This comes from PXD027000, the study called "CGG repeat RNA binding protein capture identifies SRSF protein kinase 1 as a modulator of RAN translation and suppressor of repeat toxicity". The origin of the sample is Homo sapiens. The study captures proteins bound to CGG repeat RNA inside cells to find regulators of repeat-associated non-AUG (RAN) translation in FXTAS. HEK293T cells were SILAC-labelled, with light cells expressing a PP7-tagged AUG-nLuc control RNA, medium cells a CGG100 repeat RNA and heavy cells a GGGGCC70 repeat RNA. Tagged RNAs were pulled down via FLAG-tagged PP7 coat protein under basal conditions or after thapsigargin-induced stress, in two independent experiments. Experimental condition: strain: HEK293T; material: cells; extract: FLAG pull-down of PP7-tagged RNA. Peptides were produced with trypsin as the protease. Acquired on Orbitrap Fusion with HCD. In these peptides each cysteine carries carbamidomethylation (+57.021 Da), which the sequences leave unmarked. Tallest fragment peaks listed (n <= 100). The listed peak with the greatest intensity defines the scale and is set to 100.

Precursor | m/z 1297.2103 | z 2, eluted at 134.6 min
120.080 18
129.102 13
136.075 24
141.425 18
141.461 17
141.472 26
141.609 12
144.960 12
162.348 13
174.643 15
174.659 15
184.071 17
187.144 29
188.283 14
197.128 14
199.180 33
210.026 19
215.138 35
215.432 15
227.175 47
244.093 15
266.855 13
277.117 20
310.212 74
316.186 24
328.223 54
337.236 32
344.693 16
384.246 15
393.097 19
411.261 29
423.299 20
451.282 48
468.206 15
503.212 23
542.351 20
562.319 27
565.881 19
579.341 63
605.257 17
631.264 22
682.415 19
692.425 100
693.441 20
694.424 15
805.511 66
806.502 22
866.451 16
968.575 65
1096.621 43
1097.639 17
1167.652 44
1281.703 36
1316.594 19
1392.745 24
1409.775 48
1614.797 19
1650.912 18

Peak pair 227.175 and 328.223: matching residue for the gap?
gap=101.048; residue=threonine (T); residue mass=101.048

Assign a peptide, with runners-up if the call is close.
IITITGTQDQIQNAQYLLQNSVK[Label:2H(4)] - 0.99

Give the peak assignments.
m/z 136.08: imm Y
m/z 187.14: int IT-CO
m/z 197.13: int IT-H2O
m/z 199.18: a2
m/z 215.14: int IT
m/z 227.18: b2
m/z 244.09: int QD
m/z 310.21: b3-H2O
m/z 316.19: int TIT
m/z 328.22: b3
m/z 337.24: y3
m/z 423.30: b4-H2O
m/z 451.28: y4
m/z 542.35: b5
m/z 562.32: y5-NH3
m/z 579.34: y5
m/z 682.42: b7-H2O
m/z 692.43: y6
m/z 805.51: y7
m/z 968.58: y8
m/z 1096.62: y9
m/z 1167.65: y10
m/z 1281.70: y11
m/z 1392.75: y12-NH3
m/z 1409.78: y12
m/z 1650.91: y14

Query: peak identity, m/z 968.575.
The signal at m/z 968.575 corresponds to y8, namely the last 8 residues (YLLQNSVK), charge 1+.

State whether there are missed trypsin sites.
No site was missed.